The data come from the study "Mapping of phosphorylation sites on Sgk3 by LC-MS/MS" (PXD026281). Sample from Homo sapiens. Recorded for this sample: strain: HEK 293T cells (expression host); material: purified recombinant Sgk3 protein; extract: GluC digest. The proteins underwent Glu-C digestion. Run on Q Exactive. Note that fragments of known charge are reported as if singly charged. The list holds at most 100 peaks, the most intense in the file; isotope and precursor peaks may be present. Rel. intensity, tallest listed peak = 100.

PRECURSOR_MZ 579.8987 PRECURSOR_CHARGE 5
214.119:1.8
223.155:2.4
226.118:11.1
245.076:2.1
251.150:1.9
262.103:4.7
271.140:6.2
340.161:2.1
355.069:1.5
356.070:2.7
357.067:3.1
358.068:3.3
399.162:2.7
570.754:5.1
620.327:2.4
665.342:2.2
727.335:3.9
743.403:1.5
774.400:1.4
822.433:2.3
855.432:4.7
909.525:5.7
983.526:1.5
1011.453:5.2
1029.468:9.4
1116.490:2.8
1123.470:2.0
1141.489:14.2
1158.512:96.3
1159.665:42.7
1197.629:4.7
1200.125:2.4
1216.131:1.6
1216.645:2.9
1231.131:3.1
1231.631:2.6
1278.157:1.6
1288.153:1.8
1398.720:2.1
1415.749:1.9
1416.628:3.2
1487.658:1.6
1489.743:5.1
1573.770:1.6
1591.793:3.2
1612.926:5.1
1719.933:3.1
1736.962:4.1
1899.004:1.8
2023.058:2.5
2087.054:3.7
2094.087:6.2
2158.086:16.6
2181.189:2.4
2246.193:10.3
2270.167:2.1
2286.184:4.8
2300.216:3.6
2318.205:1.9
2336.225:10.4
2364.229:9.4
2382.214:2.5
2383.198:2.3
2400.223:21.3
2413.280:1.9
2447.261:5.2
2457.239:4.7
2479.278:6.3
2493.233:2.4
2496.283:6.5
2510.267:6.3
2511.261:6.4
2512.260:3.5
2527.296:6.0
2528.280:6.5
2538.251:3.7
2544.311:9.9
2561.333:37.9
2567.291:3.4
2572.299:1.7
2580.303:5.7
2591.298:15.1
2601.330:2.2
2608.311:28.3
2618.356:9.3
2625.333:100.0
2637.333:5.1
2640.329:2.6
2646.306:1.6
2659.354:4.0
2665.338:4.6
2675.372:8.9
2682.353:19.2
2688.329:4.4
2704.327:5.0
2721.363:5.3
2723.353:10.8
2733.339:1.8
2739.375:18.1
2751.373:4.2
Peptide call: unidentified
Precursor neutral mass: 2894.457 Da